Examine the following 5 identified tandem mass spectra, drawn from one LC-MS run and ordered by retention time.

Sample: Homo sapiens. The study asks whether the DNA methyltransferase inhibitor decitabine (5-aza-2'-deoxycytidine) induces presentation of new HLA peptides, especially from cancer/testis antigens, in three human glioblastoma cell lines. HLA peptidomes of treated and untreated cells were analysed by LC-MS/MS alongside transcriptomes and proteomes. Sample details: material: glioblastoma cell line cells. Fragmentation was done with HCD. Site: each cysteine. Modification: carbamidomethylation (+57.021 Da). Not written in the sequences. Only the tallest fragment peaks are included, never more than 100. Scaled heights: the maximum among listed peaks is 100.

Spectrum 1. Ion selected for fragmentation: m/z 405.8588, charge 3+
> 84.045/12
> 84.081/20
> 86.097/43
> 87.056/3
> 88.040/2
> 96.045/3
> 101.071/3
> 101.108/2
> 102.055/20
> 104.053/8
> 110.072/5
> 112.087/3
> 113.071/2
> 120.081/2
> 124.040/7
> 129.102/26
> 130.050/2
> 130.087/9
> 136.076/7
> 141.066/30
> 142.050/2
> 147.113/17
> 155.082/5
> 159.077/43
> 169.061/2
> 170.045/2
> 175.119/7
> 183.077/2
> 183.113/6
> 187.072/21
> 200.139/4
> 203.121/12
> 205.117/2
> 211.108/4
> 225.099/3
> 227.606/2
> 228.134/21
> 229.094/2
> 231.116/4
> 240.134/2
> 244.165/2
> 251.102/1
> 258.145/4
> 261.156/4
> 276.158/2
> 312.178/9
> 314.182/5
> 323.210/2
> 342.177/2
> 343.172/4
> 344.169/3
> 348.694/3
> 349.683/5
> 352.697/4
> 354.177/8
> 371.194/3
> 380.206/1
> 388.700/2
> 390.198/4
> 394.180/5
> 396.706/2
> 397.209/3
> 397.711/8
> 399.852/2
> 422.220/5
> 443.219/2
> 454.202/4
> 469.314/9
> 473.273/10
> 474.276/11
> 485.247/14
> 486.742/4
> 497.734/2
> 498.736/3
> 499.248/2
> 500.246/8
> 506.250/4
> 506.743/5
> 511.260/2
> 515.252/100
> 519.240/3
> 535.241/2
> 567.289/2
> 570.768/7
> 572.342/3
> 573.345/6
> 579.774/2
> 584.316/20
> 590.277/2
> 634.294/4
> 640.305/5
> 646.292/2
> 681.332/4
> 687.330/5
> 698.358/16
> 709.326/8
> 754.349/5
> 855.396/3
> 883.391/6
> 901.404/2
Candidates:
- GEGERPAQ[Deamidated]NEK (confidence 0.90)
- GEGERPAQN[Deamidated]EK (confidence 0.05)
Annotated peaks (top candidate): {"147.113": "y(1)", "276.158": "y(2)", "390.198": "y(3)", "519.240": "y(4)", "590.277": "y(5)", "687.330": "y(6)", "344.169": "y(6)++", "422.220": "y(7)++", "486.742": "y(8)++", "515.252": "y(9)++", "579.774": "y(10)++", "187.072": "b(2)", "129.102": "y(1)-H2O", "130.087": "y(1)-NH3", "258.145": "y(2)-H2O", "506.250": "y(9)-H2O++", "506.743": "y(9)-NH3++", "570.768": "y(10)-H2O++", "169.061": "b(2)-H2O", "159.077": "a(2)", "399.852": "p-H2O+++", "343.172": "internal-GER", "84.045": "E-H2O immonium", "84.081": "K-NH3 immonium", "87.056": "N immonium", "101.108": "K immonium", "102.055": "E immonium", "112.087": "R-NH3 immonium"}

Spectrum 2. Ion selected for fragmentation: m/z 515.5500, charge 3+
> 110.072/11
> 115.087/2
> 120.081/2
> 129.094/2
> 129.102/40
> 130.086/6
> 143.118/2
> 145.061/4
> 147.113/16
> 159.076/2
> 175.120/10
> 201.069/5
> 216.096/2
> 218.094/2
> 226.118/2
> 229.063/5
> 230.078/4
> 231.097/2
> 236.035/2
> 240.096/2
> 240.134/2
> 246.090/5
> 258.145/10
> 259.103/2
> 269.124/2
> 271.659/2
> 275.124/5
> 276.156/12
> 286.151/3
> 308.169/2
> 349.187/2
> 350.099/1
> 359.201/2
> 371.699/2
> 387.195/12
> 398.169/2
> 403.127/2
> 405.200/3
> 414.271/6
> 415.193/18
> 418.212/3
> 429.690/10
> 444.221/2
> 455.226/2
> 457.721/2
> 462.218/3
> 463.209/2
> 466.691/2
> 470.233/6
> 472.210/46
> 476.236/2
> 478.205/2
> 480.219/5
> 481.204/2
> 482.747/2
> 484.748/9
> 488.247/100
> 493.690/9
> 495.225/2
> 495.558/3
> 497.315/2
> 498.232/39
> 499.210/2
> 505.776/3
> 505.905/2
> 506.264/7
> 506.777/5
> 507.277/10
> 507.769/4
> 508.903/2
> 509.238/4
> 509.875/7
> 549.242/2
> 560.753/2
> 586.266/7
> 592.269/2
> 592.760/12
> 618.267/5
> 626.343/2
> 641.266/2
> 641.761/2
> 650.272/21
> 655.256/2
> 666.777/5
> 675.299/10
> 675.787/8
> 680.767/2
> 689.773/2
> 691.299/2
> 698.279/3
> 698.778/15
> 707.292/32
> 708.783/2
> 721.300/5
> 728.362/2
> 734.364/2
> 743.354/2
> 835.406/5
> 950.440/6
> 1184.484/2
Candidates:
- MNDSM[Oxidation]DTSNKEEK (confidence 0.90)
Annotated peaks: {"147.113": "y(1)", "276.156": "y(2)", "405.200": "y(3)", "734.364": "y(6)", "835.406": "y(7)", "418.212": "y(7)++", "950.440": "y(8)", "549.242": "y(9)++", "592.760": "y(10)++", "650.272": "y(11)++", "707.292": "y(12)++", "246.090": "b(2)", "129.102": "y(1)-H2O", "130.086": "y(1)-NH3", "258.145": "y(2)-H2O", "641.266": "y(11)-H2O++", "641.761": "y(11)-NH3++", "675.299": "y(12)-CH4SO++", "698.279": "y(12)-H2O++", "698.778": "y(12)-NH3++", "229.063": "b(2)-NH3", "218.094": "a(2)", "509.875": "p-NH3+++", "350.099": "internal-DSM[Oxidation]"}

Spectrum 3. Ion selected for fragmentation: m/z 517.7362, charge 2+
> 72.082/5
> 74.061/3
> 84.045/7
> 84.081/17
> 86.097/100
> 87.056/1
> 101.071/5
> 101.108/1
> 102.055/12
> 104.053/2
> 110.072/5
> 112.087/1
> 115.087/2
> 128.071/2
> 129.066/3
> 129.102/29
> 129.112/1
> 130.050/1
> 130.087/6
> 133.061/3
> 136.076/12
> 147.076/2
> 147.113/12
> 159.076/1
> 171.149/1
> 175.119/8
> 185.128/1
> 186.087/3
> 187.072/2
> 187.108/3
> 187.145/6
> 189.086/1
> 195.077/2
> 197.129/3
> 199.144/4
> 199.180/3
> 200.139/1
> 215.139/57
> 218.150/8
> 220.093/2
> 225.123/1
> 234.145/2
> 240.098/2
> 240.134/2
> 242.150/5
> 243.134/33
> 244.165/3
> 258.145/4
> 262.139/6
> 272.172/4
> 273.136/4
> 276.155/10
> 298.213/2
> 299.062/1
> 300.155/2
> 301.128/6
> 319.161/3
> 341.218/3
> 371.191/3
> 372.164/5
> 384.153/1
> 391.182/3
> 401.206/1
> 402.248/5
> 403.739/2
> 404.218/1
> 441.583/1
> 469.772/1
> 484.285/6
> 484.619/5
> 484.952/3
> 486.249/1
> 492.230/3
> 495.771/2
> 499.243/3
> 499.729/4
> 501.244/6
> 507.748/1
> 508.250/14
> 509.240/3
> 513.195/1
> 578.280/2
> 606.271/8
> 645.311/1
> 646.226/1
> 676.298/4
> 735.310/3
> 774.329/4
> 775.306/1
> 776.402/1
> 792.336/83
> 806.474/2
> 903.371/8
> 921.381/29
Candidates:
- LEGENTQ[Deamidated]DK (confidence 0.99)
Annotated peaks: {"147.113": "y(1)", "262.139": "y(2)", "391.182": "y(3)", "492.230": "y(4)", "606.271": "y(5)", "735.310": "y(6)", "792.336": "y(7)", "921.381": "y(8)", "243.134": "b(2)", "300.155": "b(3)", "129.102": "y(1)-H2O", "130.087": "y(1)-NH3", "774.329": "y(7)-H2O", "775.306": "y(7)-NH3", "903.371": "y(8)-H2O", "225.123": "b(2)-H2O", "215.139": "a(2)", "159.076": "internal-EG-CO", "187.072": "internal-EG", "74.061": "T immonium", "84.045": "E-H2O immonium", "84.081": "K-NH3 immonium", "86.097": "L/I immonium", "87.056": "N immonium", "101.108": "K immonium", "102.055": "E immonium"}

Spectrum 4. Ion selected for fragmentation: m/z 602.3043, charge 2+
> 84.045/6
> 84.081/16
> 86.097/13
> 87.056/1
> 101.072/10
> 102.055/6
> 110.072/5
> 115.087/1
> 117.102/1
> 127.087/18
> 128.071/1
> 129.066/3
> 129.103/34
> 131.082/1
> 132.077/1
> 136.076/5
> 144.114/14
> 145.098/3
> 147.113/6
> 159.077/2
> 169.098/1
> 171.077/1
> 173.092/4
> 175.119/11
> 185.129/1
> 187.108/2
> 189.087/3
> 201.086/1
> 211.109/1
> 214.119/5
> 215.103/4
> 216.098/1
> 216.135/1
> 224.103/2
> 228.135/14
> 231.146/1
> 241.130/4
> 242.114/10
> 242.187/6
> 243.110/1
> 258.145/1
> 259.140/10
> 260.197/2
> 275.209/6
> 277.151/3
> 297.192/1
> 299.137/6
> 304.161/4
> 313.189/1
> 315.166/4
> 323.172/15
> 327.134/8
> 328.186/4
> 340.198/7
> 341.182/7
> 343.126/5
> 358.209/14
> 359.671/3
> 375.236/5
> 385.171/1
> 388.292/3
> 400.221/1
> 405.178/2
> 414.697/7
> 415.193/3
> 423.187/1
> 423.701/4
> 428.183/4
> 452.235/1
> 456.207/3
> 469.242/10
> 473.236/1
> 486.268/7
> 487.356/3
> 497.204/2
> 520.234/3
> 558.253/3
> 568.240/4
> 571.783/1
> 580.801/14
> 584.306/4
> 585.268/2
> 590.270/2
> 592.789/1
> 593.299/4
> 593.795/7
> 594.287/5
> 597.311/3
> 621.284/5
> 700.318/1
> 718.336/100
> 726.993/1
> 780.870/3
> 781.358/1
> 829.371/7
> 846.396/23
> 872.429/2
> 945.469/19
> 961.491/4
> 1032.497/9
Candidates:
- [Carbamyl]-KSVQPTSEER (confidence 0.99)
Annotated peaks: {"175.119": "y(1)", "304.161": "y(2)", "520.234": "y(4)", "621.284": "y(5)", "718.336": "y(6)", "359.671": "y(6)++", "846.396": "y(7)", "423.701": "y(7)++", "945.469": "y(8)", "473.236": "y(8)++", "1032.497": "y(9)", "259.140": "b(2)", "358.209": "b(3)", "486.268": "b(4)", "415.193": "y(3)-H2O", "829.371": "y(7)-NH3", "414.697": "y(7)-H2O++", "241.130": "b(2)-H2O", "242.114": "b(2)-NH3", "340.198": "b(3)-H2O", "341.182": "b(3)-NH3", "469.242": "b(4)-NH3", "144.114": "a(1)", "231.146": "a(2)", "593.299": "p-H2O++", "169.098": "internal-SV-H2O", "171.077": "internal-TS-H2O", "187.108": "internal-SV", "189.087": "internal-TS", "228.135": "internal-VQ", "315.166": "internal-SVQ", "84.045": "E-H2O immonium", "84.081": "K-NH3 immonium", "101.072": "Q immonium", "102.055": "E immonium"}

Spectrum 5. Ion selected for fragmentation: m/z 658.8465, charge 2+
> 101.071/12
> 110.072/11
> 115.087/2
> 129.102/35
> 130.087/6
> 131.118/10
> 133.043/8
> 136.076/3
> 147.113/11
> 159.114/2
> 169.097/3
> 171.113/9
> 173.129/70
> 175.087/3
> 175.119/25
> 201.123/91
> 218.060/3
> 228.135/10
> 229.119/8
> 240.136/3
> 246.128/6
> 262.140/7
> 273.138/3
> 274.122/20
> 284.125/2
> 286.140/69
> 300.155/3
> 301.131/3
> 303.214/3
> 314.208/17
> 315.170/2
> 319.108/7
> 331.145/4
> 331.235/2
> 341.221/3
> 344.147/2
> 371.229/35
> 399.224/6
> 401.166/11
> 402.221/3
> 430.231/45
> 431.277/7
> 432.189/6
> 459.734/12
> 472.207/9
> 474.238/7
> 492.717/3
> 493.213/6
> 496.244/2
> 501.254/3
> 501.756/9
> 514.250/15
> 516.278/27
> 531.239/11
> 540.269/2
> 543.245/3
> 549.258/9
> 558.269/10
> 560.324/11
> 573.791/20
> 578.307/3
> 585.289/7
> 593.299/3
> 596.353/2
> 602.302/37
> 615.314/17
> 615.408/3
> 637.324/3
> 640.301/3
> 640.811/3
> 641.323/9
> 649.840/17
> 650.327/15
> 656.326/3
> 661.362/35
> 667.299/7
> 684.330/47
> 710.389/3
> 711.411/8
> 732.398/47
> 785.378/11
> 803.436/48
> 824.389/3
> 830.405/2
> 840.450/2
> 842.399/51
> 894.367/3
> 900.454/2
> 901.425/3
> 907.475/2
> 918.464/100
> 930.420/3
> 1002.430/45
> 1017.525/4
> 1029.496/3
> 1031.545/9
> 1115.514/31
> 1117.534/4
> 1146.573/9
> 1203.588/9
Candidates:
- LGDIDAATEQKR (confidence 0.99)
Annotated peaks: {"175.119": "y(1)", "303.214": "y(2)", "431.277": "y(3)", "661.362": "y(5)", "732.398": "y(6)", "803.436": "y(7)", "402.221": "y(7)++", "918.464": "y(8)", "459.734": "y(8)++", "1031.545": "y(9)", "516.278": "y(9)++", "1146.573": "y(10)", "573.791": "y(10)++", "1203.588": "y(11)", "602.302": "y(11)++", "171.113": "b(2)", "286.140": "b(3)", "399.224": "b(4)", "514.250": "b(5)", "585.289": "b(6)", "656.326": "b(7)", "900.454": "y(8)-H2O", "593.299": "y(11)-H2O++", "496.244": "b(5)-H2O", "371.229": "a(4)", "649.840": "p-H2O++", "650.327": "p-NH3++", "201.123": "internal-DI-CO", "229.119": "internal-DI", "300.155": "internal-IDA", "344.147": "internal-DID", "401.166": "internal-GDID", "101.071": "Q immonium"}